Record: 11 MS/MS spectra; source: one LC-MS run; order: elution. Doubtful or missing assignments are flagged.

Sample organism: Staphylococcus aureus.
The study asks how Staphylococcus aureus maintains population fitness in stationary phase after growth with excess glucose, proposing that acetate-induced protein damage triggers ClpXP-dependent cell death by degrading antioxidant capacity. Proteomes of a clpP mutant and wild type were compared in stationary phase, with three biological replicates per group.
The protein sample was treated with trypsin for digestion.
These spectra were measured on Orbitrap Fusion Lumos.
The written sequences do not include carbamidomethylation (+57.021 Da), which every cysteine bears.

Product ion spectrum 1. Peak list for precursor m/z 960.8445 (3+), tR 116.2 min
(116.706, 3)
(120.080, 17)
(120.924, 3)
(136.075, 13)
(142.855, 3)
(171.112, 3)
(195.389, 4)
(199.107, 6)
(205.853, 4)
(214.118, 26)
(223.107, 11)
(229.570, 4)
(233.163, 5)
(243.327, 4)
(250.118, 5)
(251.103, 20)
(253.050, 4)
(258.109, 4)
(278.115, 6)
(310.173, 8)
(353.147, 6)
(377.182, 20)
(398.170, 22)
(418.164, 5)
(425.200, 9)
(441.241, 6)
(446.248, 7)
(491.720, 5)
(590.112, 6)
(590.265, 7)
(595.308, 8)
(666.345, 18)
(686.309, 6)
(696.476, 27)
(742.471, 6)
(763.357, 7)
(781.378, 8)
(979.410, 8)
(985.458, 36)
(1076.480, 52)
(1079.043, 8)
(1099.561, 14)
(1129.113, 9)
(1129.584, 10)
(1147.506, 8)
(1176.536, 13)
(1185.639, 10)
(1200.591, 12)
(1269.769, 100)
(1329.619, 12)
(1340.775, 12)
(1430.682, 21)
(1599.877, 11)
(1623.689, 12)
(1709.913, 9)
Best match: SYFILTDSGGIQEEAPSFNKPVLVLR
ID confidence: uncertain
Ions assigned: y6 = 696.48; y11 = 1269.77; y22(2+) = 1185.64; b2 = 251.10; b3 = 398.17; y15-NH3 = 1709.91; a2 = 223.11; imm(F) = 120.08; imm(Y) = 136.08
Likely interfering peptide: VNYLTETLGFDAGIDYK (2+, m/z 959.98): b2 = 214.12; b3 = 377.18; y3 = 425.20; y5 = 595.31; y6 = 666.35; y7 = 781.38; y9 = 985.46

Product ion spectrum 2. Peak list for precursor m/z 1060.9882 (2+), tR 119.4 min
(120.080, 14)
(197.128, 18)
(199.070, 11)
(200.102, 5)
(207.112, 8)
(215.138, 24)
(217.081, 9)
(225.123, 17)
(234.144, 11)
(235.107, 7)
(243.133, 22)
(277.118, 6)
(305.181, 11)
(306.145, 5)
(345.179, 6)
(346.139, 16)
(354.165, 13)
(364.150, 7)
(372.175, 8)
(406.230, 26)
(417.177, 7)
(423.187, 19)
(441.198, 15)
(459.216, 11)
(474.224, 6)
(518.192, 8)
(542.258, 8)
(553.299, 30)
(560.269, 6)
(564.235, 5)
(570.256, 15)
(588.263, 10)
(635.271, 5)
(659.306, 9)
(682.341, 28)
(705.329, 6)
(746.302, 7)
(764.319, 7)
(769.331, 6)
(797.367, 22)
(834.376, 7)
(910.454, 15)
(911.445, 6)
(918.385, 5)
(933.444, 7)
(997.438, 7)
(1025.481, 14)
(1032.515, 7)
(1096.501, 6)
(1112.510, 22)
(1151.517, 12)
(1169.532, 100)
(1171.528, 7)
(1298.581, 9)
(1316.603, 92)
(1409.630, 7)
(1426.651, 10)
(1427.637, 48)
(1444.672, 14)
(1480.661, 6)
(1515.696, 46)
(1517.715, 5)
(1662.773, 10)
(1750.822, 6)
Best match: ELESFAQFGSDLDEFTASK
ID confidence: secure
Modified residues: none
Chemical formula: C94H137N21O35
Calculated monoisotopic mass: 2119.9586 Da
Precursor error: +1.5 ppm
Share of listed intensity explained: 79%
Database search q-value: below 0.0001
Ions assigned: y2 = 234.14; y3 = 305.18; y4 = 406.23; y5 = 553.30; y6 = 682.34; y7 = 797.37; y8 = 910.45; y9 = 1025.48; y10 = 1112.51; y11 = 1169.53; y12 = 1316.60; y13 = 1444.67; y14 = 1515.70; y15 = 1662.77; b2 = 243.13; b3 = 372.18; b4 = 459.22; b10 = 1096.50; y11-H2O = 1151.52; y12-H2O = 1298.58; y13-H2O = 1426.65; y13-NH3 = 1427.64; b2-H2O = 225.12; b3-H2O = 354.17; b4-H2O = 441.20; b5-H2O = 588.26; b6-H2O = 659.31; a2 = 215.14; internal ES-H2O = 199.07; internal AQ = 200.10; internal SF-CO = 207.11; internal ES = 217.08; internal SF = 235.11; internal EF = 277.12; internal SFA = 306.15; internal ESF-H2O = 346.14; internal ESF = 364.15; imm(F) = 120.08

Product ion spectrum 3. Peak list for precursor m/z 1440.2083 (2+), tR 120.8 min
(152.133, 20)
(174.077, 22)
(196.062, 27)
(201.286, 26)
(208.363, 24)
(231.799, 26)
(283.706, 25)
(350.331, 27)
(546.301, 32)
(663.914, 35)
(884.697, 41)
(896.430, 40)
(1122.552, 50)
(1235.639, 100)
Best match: LGTAPEEAEANAYDIVLNGYELGGGSIR
ID confidence: uncertain
Ions assigned: y6 = 546.30; y11 = 1122.55; y12 = 1235.64

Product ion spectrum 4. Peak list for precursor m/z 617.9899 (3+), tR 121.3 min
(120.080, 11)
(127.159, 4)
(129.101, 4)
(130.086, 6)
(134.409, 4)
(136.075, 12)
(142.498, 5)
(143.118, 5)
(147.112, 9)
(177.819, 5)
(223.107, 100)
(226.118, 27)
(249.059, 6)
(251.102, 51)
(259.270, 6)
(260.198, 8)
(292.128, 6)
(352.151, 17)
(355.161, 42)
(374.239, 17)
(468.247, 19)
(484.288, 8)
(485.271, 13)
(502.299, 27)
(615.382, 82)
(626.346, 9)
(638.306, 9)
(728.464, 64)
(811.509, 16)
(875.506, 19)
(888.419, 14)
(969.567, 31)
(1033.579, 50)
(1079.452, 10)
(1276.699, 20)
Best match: SYTPQEISAM(ox)ILQNLK
ID confidence: secure
Modified residues: oxidation on M10
Chemical formula: C81H134N20O27S
Calculated monoisotopic mass: 1850.9448 Da
Precursor error: +1.7 ppm
Share of listed intensity explained: 86%
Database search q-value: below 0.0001
Ions assigned: y1 = 147.11; y2 = 260.20; y3 = 374.24; y4 = 502.30; y5 = 615.38; y6 = 728.46; y7 = 875.51; y9 = 1033.58; b2 = 251.10; b3 = 352.15; y1-H2O = 129.10; y1-NH3 = 130.09; y4-H2O = 484.29; y4-NH3 = 485.27; y7-CH4SO = 811.51; y9-CH4SO = 969.57; b8-H2O = 888.42; a2 = 223.11; internal PQ = 226.12; internal PQE = 355.16; internal PQEI = 468.25; imm(Y) = 136.08

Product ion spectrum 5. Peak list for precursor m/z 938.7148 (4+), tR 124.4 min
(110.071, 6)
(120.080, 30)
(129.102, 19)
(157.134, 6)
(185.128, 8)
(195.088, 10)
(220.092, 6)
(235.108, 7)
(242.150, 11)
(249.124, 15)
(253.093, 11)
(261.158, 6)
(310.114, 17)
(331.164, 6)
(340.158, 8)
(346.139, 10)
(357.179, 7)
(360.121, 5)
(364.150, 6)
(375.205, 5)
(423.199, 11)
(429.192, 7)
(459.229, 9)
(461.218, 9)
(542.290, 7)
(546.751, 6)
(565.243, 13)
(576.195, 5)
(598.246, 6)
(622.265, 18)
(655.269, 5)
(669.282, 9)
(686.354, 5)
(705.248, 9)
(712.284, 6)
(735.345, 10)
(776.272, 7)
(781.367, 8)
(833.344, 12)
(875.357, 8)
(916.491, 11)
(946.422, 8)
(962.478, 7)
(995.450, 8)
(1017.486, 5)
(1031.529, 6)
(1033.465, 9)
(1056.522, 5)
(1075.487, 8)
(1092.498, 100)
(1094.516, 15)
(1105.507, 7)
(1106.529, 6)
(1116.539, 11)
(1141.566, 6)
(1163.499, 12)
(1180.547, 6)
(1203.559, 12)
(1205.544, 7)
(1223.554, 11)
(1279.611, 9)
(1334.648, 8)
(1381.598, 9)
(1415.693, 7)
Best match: ALAQSAINFIGM(ox)GVSGGEIGALTGPSLMPGGQEEAYNK
ID confidence: uncertain
Alternatives: ALAQSAINFIGMGVSGGEIGALTGPSLM(ox)PGGQEEAYNK - outside chance
Ions assigned, assuming the first: y2 = 261.16; y9 = 995.45; y10 = 1092.50; y10(2+) = 546.75; y11 = 1223.55; b2 = 185.13; b6 = 542.29; b9 = 916.49; y1-H2O = 129.10; y6-H2O = 735.35; y10-NH3 = 1075.49; y11-H2O = 1205.54; a2 = 157.13; internal IGA = 242.15; internal EAY-H2O = 346.14; internal GGEI = 357.18; internal EAY = 364.15; internal INF = 375.21; internal PGGQEE = 598.25; imm(F) = 120.08

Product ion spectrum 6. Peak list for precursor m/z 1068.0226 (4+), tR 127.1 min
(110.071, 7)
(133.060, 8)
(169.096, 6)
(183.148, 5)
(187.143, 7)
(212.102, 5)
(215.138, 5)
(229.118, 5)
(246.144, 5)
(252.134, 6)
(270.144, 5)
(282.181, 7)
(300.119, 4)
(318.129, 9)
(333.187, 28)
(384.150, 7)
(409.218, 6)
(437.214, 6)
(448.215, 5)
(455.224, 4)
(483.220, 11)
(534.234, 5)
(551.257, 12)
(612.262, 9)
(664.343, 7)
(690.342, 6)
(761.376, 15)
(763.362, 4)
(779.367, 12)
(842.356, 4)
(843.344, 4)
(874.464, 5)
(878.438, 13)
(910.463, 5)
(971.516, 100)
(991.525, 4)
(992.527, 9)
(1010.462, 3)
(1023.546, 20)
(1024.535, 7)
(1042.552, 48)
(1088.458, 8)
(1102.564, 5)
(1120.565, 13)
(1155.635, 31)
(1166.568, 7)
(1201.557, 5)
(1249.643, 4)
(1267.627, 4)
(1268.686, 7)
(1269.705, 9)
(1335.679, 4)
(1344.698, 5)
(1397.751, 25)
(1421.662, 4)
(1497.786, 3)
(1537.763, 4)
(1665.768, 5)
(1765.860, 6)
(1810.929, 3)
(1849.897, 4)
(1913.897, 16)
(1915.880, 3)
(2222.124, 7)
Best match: TTDVTGVVHLPEGTEM(ox)VMPGDNVEM(ox)TVELIAPIAIEDGTR
ID confidence: uncertain
Alternatives: TTDVTGVVHLPEGTEMVM(ox)PGDNVEM(ox)TVELIAPIAIEDGTR - outside chance; TTDVTGVVHLPEGTEM(ox)VM(ox)PGDNVEMTVELIAPIAIEDGTR - outside chance
Ions assigned, assuming the first: y3 = 333.19; y4 = 448.22; y6 = 690.34; y7 = 761.38; y8 = 874.46; y9 = 971.52; y10 = 1042.55; y11 = 1155.64; y13 = 1397.75; b3 = 318.13; b9 = 910.46; b10 = 1023.55; b12 = 1249.64; b18 = 1913.90; y10-H2O = 1024.54; b3-H2O = 300.12; b16-H2O = 1665.77; b18-CH4SO = 1849.90; internal AP = 169.10; internal VE = 229.12; internal IAP = 282.18; internal PGDN = 384.15; internal PGDNV = 483.22; internal PGDNVE = 612.26; imm(H) = 110.07

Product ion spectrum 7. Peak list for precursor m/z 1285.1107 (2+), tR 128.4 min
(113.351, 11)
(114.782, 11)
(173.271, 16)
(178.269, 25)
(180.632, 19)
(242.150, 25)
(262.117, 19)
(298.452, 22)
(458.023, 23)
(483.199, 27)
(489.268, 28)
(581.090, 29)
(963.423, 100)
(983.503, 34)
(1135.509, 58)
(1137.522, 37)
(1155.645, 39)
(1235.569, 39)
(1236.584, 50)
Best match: IQQGWFDFDVVVATPDMMGEVGK
ID confidence: probable
Modified residues: none
Chemical formula: C116H173N27O35S2
Calculated monoisotopic mass: 2568.2029 Da
Precursor error: +1.5 ppm
Share of listed intensity explained: 49%
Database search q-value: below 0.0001
Ions assigned: y5 = 489.27; y9 = 963.42; y11 = 1135.51; b2 = 242.15; b9 = 1137.52; b10 = 1236.58

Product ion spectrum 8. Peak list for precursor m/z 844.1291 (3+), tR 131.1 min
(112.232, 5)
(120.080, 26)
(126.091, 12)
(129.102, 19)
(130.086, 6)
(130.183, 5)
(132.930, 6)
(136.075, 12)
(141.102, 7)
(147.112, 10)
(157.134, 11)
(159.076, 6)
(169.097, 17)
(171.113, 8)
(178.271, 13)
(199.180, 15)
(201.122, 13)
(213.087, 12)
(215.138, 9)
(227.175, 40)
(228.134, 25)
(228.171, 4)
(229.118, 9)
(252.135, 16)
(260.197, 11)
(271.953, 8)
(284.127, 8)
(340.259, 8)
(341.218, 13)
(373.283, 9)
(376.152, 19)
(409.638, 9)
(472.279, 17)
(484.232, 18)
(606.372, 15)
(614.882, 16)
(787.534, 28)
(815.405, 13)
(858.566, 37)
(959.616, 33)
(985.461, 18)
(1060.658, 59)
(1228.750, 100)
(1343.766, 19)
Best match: ILLCDEATSALDPATTASILTLLK
ID confidence: secure
Modified residues: only the fixed ones
Chemical formula: C111H192N26O38S
Calculated monoisotopic mass: 2529.3612 Da
Precursor error: +1.7 ppm
Share of listed intensity explained: 69%
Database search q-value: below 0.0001
Ions assigned: y1 = 147.11; y2 = 260.20; y3 = 373.28; y7 = 787.53; y8 = 858.57; y9 = 959.62; y10 = 1060.66; y12 = 1228.75; y12(2+) = 614.88; y13 = 1343.77; b2 = 227.18; b3 = 340.26; b7 = 815.41; y1-H2O = 129.10; y1-NH3 = 130.09; y12-NH3(2+) = 606.37; b9-H2O = 985.46; a2 = 199.18; internal PA-CO = 141.10; internal SA = 159.08; internal PA = 169.10; internal SI = 201.12; internal DP = 213.09; internal LT = 215.14; internal LD = 229.12

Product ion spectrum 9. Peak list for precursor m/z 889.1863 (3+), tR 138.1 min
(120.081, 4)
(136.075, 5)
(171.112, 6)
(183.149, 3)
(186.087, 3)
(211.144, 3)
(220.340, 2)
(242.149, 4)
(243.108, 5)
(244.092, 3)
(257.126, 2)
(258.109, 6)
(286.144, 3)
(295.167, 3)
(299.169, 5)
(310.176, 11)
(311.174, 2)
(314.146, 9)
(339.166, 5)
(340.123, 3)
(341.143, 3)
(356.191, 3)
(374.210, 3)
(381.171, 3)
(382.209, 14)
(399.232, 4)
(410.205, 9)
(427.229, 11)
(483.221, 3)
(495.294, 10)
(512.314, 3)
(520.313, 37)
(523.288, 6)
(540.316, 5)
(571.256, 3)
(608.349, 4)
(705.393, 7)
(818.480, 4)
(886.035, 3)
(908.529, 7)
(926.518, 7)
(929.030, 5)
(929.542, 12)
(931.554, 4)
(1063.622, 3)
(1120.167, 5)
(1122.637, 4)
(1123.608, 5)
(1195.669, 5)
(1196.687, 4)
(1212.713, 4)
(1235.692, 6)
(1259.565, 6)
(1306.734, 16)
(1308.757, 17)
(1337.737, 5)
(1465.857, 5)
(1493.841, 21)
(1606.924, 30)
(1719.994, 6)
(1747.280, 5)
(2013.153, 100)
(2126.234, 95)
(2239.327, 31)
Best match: LGANAILGVSIAVARAAADLLGQPLYK
ID confidence: probable
Modified residues: none
Chemical formula: C121H205N33O34
Calculated monoisotopic mass: 2664.5327 Da
Precursor error: +1.6 ppm
Share of listed intensity explained: 64%
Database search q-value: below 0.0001
Ions assigned: y2 = 310.18; y4 = 520.31; y6 = 705.39; y7 = 818.48; y8 = 931.55; y18(2+) = 929.03; y20 = 2013.15; y21 = 2126.23; y21(2+) = 1063.62; y22 = 2239.33; y22(2+) = 1120.17; y24(2+) = 1212.71; b2 = 171.11; b3 = 242.15; b4 = 356.19; b5 = 427.23; b6 = 540.32; b4-NH3 = 339.17; b5-NH3 = 410.21; b6-NH3 = 523.29; a5 = 399.23; internal PL-CO = 183.15; internal AN = 186.09; internal PL = 211.14; internal GAN = 243.11; internal ANA = 257.13; internal AAD = 258.11; internal NAI = 299.17; internal GANA = 314.15; internal PLY = 374.21; imm(Y) = 136.08

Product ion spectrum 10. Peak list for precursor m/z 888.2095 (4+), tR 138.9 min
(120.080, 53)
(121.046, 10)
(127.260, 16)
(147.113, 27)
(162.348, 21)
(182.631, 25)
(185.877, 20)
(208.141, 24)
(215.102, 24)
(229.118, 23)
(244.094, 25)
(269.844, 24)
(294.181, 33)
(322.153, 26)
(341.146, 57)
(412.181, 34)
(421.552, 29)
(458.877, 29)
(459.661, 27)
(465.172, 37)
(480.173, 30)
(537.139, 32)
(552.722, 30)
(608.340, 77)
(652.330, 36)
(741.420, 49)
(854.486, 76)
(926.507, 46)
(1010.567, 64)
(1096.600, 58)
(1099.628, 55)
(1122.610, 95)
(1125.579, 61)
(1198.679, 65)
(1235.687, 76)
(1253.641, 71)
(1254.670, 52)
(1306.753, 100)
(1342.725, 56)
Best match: LPVVNFAAGGVATPQDAALMMELGADGVFVGSGIFK
ID confidence: probable
Modified residues: none
Chemical formula: C161H253N39O47S2
Calculated monoisotopic mass: 3548.8047 Da
Precursor error: +1.2 ppm
Share of listed intensity explained: 43%
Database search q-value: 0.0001
Ions assigned: y1 = 147.11; y2 = 294.18; y6 = 608.34; y8 = 854.49; y10 = 1010.57; y11 = 1125.58; y13 = 1253.64; b7 = 741.42; b10 = 926.51; b12 = 1096.60; internal GAD = 244.09; internal PQD = 341.15; internal PQDA = 412.18; imm(F) = 120.08

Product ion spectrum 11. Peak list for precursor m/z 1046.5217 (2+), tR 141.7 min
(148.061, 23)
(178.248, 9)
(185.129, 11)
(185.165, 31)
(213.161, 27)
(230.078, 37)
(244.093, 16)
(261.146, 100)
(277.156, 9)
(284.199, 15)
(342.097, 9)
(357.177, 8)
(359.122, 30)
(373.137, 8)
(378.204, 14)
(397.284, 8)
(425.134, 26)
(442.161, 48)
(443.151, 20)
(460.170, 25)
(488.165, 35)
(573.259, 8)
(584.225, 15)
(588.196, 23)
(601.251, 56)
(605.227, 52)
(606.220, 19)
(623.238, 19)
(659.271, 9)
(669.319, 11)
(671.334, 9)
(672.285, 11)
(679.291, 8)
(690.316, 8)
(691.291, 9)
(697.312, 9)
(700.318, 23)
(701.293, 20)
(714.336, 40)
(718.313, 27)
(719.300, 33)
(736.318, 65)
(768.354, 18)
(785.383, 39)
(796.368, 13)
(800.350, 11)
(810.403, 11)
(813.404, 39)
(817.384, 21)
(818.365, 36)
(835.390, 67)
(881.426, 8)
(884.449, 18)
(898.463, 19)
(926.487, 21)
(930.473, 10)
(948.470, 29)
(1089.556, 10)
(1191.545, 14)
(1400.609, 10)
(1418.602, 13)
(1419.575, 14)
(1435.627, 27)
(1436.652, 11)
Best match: DNETYLVLNEEDILAVIE
ID confidence: secure
Modified residues: none
Chemical formula: C92H146N20O35
Calculated monoisotopic mass: 2091.0259 Da
Precursor error: +1.4 ppm
Share of listed intensity explained: 59%
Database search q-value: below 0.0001
Ions assigned: y1 = 148.06; y2 = 261.15; b2 = 230.08; b3 = 359.12; b4 = 460.17; b5 = 623.24; b6 = 736.32; b7 = 835.39; b8 = 948.47; b12 = 1435.63; b3-NH3 = 342.10; b4-H2O = 442.16; b5-H2O = 605.23; b6-H2O = 718.31; b6-NH3 = 719.30; b7-H2O = 817.38; b7-NH3 = 818.37; b12-NH3 = 1418.60; internal LA = 185.13; internal LV-CO = 185.17; internal LV = 213.16; internal NE = 244.09; internal YL = 277.16; internal LAV = 284.20; internal LNE = 357.18; internal NEE = 373.14; internal TYL = 378.20; internal ILAV = 397.28; internal NEED = 488.17